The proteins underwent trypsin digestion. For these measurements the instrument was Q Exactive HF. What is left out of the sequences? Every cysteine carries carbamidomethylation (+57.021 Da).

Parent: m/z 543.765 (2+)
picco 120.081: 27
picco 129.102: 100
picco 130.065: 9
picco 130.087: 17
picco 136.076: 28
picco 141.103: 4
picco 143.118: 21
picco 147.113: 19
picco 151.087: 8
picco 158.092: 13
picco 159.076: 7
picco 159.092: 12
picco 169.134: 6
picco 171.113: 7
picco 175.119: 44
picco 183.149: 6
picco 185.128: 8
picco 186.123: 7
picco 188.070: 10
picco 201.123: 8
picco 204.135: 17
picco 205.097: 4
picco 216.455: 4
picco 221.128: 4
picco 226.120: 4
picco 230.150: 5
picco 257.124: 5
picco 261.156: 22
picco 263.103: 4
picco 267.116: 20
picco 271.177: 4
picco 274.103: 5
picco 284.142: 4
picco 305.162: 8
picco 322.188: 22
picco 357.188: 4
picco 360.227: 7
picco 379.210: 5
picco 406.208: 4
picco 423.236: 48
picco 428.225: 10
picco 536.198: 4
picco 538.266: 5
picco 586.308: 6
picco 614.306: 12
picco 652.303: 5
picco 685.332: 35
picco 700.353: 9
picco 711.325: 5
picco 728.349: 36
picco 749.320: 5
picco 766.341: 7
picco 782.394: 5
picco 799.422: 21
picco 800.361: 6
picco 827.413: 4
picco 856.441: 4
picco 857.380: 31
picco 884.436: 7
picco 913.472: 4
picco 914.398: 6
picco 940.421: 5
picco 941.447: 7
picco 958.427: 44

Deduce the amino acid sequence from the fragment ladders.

A neutral mass of 1085.515 Da follows from the precursor at m/z 543.765 with charge 2+.

y series, C-terminal end first, starting from the mass of water plus a proton (19.018):
y1 175.119: +156.101 = R
y2 322.188: +147.069 = F
y3 423.236: +101.048 = T
y4 538.266: +115.030 = D
y5 685.332: +147.066 = F
y6 800.361: +115.029 = D
y7 857.380: +57.019 = G
y8 958.427: +101.047 = T
Going from the last y ion to the whole peptide (MH+): 128.10 = K

Match = KTGDFDTFR, mass (calc.) = 1085.514 Da.

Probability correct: 99%
Assignments:
  175.119 y1
  322.188 y2
  423.236 y3
  538.266 y4
  685.332 y5
  800.361 y6
  857.380 y7
  958.427 y8
  230.150 b2
  158.092 y1-NH3
  305.162 y2-NH3
  406.208 y3-NH3
  940.421 y8-H2O
  274.103 internal TGD
  120.081 imm(F)
Likely co-fragmented peptide: RAEAWNVGGK, charge 2, m/z 544.29; its peaks: y1 147.113, y2 204.135, y3 261.156, b3 357.188, y4 360.227, b4 428.225, b5 614.306, b6 728.349, b7 827.413, b8 884.436